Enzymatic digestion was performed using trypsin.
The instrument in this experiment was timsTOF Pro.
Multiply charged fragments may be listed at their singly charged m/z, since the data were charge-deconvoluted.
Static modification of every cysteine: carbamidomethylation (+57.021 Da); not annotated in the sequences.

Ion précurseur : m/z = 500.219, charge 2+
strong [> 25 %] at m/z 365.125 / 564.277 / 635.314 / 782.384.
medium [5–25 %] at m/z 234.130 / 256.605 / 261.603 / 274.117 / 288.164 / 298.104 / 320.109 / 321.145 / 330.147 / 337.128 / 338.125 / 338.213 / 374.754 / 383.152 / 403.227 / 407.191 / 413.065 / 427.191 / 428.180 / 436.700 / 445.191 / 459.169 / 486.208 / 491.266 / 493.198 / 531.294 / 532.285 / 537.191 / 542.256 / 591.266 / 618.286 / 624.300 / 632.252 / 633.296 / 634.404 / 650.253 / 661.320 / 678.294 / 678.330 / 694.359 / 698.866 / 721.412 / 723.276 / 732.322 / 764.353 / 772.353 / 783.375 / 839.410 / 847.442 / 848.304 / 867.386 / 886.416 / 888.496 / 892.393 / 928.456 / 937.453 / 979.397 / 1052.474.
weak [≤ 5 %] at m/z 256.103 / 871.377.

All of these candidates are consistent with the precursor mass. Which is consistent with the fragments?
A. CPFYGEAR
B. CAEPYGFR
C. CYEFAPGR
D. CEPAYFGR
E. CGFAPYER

The answer is E, CGFAPYER. How many b and y ions match? 1 for A, 1 for B, 1 for C, 1 for D and 5 for E.

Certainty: 0.98
Peaks accounted for: 337.128 a3, 365.125 b3, 564.277 y4, 618.286 y5-NH3, 635.314 y5, 782.384 y6, 839.410 y7